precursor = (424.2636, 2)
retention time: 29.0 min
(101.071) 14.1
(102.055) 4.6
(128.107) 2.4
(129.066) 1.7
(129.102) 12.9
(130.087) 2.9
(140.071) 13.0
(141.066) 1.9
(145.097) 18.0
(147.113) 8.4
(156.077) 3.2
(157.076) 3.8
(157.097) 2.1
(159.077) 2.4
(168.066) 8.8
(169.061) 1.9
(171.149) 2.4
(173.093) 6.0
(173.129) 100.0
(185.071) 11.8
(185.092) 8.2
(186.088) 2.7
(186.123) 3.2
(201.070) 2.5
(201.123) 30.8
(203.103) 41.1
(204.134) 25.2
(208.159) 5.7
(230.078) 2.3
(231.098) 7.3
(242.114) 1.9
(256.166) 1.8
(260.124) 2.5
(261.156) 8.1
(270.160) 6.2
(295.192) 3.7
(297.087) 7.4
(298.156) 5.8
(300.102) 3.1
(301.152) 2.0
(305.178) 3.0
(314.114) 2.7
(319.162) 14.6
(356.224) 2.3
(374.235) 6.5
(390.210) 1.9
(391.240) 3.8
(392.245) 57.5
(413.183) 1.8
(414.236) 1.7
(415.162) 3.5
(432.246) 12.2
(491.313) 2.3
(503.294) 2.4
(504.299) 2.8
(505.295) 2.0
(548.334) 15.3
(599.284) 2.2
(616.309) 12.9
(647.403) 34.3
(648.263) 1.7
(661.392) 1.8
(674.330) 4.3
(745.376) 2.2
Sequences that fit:
1. TVVGVPSGK(+4), probability 99%
Modifications: a SILAC label on K9; Mass error: +1.6 ppm; Bonds covered: 6 of 8; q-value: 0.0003; From protein: Zinc finger C2HC domain-containing protein 1A (ZC2HC1A, Q96GY0); Observed mass: 846.513 Da; Order not shown by the fragments: T1-V2, G8-K9
Peak annotations: y2 +GK(+4) = 208.16; y3 +S = 295.19; y4 +P = 392.25; y5 +V = 491.31; y6 +G = 548.33; y7 +V = 647.40; b2 +TV = 201.12; y4-H2O = 374.24; a2 = 173.13; int(VG-CO) = 129.10; int(VG) = 157.10; int(PS) = 185.09; int(PSG) = 242.11; int(VVG) = 256.17

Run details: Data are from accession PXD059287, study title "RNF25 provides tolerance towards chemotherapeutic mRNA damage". Origin (species): Homo sapiens. Conditions of this sample: strain: HAP1; material: cells; dose: 5 µM; time: 4 hours; extract: diGly (ubiquitin remnant) peptide enrichment. The protease here was trypsin. Setup: Q Exactive Plus, HCD.